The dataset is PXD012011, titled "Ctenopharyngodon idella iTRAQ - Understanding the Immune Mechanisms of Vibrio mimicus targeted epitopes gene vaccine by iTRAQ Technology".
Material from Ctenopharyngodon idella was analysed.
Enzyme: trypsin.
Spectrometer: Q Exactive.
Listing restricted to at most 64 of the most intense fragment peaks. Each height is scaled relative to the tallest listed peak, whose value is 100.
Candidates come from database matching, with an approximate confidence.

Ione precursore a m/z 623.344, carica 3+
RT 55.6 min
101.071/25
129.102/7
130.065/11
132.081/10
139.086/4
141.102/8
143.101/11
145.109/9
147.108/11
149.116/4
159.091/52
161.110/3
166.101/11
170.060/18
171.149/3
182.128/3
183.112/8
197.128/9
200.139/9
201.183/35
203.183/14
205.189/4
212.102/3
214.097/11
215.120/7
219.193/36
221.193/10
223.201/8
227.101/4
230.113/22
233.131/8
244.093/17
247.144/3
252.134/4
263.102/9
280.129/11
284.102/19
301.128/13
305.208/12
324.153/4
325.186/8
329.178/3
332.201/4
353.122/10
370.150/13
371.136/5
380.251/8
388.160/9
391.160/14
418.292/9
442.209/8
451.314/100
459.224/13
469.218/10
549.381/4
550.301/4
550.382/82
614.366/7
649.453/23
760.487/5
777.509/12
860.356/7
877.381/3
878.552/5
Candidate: WNSVFDQLTQVVK(itraq8)
Confidence: confident, 99%
Other candidates: n/a
Elemental formula: C79[13C]7H134N21[15N]O24
Share of listed intensity explained: 56%
Cleavages seen: 8 of 12
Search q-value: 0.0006
Neutral mass: 1867.010 Da
Identified fragments:
| m/z | ion |
|---|---|
| 101.071 | imm Q |
| 159.091 | imm W |
| 212.102 | internal-TQ-H2O |
| 230.113 | internal-TQ |
| 244.093 | internal-DQ |
| 247.144 | internal-VF |
| 263.102 | internal-FD |
| 284.102 | b2-NH3 |
| 301.128 | b2 |
| 305.208 | tag ion |
| 329.178 | internal-TQV |
| 370.150 | b3-H2O |
| 371.136 | b3-NH3 |
| 388.160 | b3 |
| 391.160 | internal-FDQ |
| 451.314 | y1 |
| 469.218 | b4-H2O |
| 550.382 | y2 |
| 649.453 | y3 |
| 760.487 | y4-NH3 |
| 777.509 | y4 |
| 860.356 | b7-NH3 |
| 877.381 | b7 |
| 878.552 | y5 |